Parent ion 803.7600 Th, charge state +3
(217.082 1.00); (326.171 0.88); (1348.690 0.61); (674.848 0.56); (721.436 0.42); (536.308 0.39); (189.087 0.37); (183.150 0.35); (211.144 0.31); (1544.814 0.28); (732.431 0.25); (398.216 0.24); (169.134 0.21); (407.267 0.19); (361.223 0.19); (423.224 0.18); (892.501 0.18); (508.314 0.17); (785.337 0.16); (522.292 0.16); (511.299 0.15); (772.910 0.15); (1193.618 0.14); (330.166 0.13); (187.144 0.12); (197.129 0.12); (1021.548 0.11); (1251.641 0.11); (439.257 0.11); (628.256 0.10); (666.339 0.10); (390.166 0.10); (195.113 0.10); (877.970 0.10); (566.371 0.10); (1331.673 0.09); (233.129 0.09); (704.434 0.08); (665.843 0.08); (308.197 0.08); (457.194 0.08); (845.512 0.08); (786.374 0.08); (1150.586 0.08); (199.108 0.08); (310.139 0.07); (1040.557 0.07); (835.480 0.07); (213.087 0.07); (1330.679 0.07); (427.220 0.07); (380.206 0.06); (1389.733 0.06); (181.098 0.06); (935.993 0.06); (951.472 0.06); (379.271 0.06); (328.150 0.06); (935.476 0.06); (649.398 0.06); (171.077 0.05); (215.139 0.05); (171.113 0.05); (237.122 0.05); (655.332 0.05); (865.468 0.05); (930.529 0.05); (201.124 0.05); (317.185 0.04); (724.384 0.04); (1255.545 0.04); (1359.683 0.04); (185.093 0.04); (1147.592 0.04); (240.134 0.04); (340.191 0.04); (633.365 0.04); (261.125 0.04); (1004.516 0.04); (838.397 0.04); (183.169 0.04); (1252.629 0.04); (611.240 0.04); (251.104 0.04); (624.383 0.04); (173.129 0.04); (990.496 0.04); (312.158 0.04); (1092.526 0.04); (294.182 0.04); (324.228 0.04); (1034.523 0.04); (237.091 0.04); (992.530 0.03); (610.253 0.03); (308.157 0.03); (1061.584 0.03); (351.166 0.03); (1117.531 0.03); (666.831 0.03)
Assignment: SELPLDPLPVPTEEGNPLLK(+114.04)H, 0.99
Monoisotopic mass: 2408.2587 Da
Explained intensity: 76%
Backbone bonds with an ion: 16 of 20
Source protein: Neutral amino acid transporter B(0) (SLC1A5, Q15758)
Protein positions: 503-523
Species: Homo sapiens
Measured neutral mass: 2408.258 Da
Assignments:
  169.134 int PV-CO
  171.113 int PT-CO
  181.098 int PT-H2O
  183.150 int LP-CO
  185.093 int DP-CO
  189.087 a2
  197.129 int PV
  199.108 int PT
  211.144 int LP
  213.087 int DP
  217.082 b2
  294.182 int PVP
  308.197 int PLP
  310.139 int PTE-H2O
  312.158 b3-H2O
  324.228 int LPL
  326.171 int PLD
  328.150 int PTE
  330.166 b3
  361.223 y5++
  380.206 y2-H2O
  398.216 y2
  407.267 int PLPV
  423.224 int PLDP
  427.220 b4
  439.257 int LPLD
  457.194 int PTEE
  511.299 y3
  522.292 b5-H2O
  536.308 int PLDPL
  624.383 y4
  628.256 int PTEEGN
  633.365 int PLDPLP
  655.332 b6
  665.843 y11-H2O++
  666.339 y11-NH3++
  674.848 y11++
  721.436 y5
  724.384 y12++
  772.910 y13++
  835.480 y6
  865.468 b8
  877.970 y15++
  892.501 y7
  1004.516 y8-NH3
  1021.548 y8
  1040.557 y18++
  1061.584 b10
  1150.586 y9
  1251.641 y10
  1330.679 y11-H2O
  1331.673 y11-NH3
  1348.690 y11
  1544.814 y13

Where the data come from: Sample source (organism): Homo sapiens. The sample: strain: HAP1; material: cells; dose: 5 µM; time: 4 hours; extract: diGly (ubiquitin remnant) peptide enrichment. Peptides were generated by digestion with trypsin. Instrument: Q Exactive Plus; fragmentation: HCD.